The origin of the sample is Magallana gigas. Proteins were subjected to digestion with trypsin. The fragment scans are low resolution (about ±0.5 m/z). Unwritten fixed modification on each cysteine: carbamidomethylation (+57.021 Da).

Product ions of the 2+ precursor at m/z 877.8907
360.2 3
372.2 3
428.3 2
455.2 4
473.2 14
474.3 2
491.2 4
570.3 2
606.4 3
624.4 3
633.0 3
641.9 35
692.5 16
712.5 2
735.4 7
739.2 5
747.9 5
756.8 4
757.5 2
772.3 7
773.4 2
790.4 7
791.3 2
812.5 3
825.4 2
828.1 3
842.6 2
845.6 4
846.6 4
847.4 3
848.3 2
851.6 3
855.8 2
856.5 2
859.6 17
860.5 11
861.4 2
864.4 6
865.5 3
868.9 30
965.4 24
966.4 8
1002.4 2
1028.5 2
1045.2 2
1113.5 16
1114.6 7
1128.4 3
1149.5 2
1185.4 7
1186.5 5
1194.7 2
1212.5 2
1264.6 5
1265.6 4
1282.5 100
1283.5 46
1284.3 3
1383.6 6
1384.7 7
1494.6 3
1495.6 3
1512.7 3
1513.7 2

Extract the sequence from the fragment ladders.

The precursor appears at m/z 877.8907 with charge 2+; its neutral mass is 1753.767 Da.

Starting from water plus a proton (19.018), the y series reads from the C-terminus:
y? 360.2: +341.2 = unidentified residues
y? 491.2: +131.0 = M
y? 606.4: +115.2 = D
y? 735.4: +129.0 = E
y? 864.4: +129.0 = E
y? 965.4: +101.0 = T
y? 1128.4: +163.0 = Y
y? 1185.4: +57.0 = G
y? 1282.5: +97.1 = P
y? 1383.6: +101.1 = T
y? 1512.7: +129.1 = E
From the end of the y ladder to the whole peptide (MH+): 242.1 = possibly E + L/I, or K/Q + N (order not shown)

b ladder as read from the N-terminus, with a proton (1.007) as the base:
b? 372.2: +371.2 = unidentified residues
b? 473.2: +101.0 = T
b? 570.3: +97.1 = P
b? 790.4: +220.1 = possibly G + Y (order not shown)
b? 1149.5: +359.1 = unidentified residues

Result: [242.1 Da]ETPGYTEEDM[341.2 Da], incomplete where a mass is shown.

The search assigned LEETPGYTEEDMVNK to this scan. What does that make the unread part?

Gap 242.1 -> LE (242.127)
Gap 341.2 -> VNK (341.206)
The peptide's calculated mass is 1753.772 Da.

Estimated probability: 99%
Identified fragments:
* 360.2 = y3
* 491.2 = y4
* 606.4 = y5
* 735.4 = y6
* 864.4 = y7
* 965.4 = y8
* 1128.4 = y9
* 1185.4 = y10
* 1282.5 = y11
* 641.9 = y11 2+
* 1383.6 = y12
* 692.5 = y12 2+
* 1512.7 = y13
* 372.2 = b3
* 473.2 = b4
* 570.3 = b5
* 790.4 = b7
* 1149.5 = b10
* 1495.6 = y13-NH3
* 455.2 = b4-H2O
* 772.3 = b7-H2O
* 1002.4 = b9-H2O
* 868.9 = prec-H2O 2+
* 773.4 = b7-H2O M+1
* 791.3 = b7 M+1
* 865.5 = y7 M+1
* 966.4 = y8 M+1
* 1186.5 = y10 M+1
* 1283.5 = y11 M+1
* 1384.7 = y12 M+1
* 1513.7 = y13 M+1